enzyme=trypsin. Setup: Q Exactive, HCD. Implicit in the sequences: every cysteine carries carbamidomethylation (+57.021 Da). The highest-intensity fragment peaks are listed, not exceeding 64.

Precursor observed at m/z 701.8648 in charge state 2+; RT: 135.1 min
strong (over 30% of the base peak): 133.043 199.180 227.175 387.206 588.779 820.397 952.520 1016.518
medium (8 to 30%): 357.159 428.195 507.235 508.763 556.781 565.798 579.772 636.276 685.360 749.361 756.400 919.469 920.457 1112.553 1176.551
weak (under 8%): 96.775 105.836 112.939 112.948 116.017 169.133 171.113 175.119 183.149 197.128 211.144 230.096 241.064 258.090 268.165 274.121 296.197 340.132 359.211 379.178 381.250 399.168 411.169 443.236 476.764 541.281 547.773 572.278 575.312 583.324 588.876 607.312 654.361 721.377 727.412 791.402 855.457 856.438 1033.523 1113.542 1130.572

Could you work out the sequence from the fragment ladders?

Precursor (2+) at m/z 701.8648: neutral mass 1401.715 Da.

From the C-terminus, the y series, with water plus one proton (19.018) as its origin:
y1 175.119: +156.101 = R
y3 379.178: +204.059 = tentatively G + M(+15.99), order unknown
y4 507.235: +128.057 = Q
y5 636.276: +129.041 = E
y6 749.361: +113.085 = L/I
y7 820.397: +71.036 = A
y8 919.469: +99.072 = V
y9 1016.518: +97.049 = P
y10 1176.551: +160.033 = C(+57.02)
Step from the final y ion to the whole peptide (MH+): 226.17 = tentatively L/I + L/I

b ions read from the N-terminal end; the starting point is a proton (1.007):
b2 227.175: +226.168 = tentatively L/I + L/I
b3 387.206: +160.031 = C(+57.02)
b5 583.324: +196.118 = tentatively P + V, order unknown
b6 654.361: +71.037 = A

Sequence with mass gaps: <226.168>CPVALEQ<204.059>R. L = Leu or Ile.

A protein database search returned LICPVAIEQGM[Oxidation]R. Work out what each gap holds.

The gap of 226.168 is LI, calculated 226.168.
The gap of 204.059 is GM[Oxidation], calculated 204.057.
Total: 1401.711 Da calculated, 1401.715 Da from the precursor.

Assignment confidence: very high, 99%
Annotation: 133.043 is immonium C(cam), 169.133 is PV-CO internal, 171.113 is VA internal, 175.119 is y1, 197.128 is PV internal, 199.180 is a2, 227.175 is b2, 230.096 is CP-CO internal, 258.090 is CP internal, 268.165 is PVA internal, 274.121 is IC internal, 357.159 is CPV internal, 359.211 is a3, 379.178 is y3, 381.250 is PVAI internal, 387.206 is b3, 428.195 is CPVA internal, 443.236 is y4-CH4SO, 476.764 is y9-CH4SO++, 507.235 is y4, 508.763 is y9++, 556.781 is y10-CH4SO++, 572.278 is y5-CH4SO, 579.772 is y10-H2O++, 583.324 is b5, 588.779 is y10++, 636.276 is y5, 654.361 is b6, 685.360 is y6-CH4SO, 749.361 is y6, 756.400 is y7-CH4SO, 820.397 is y7, 919.469 is y8, 952.520 is y9-CH4SO, 1016.518 is y9, 1112.553 is y10-CH4SO, 1176.551 is y10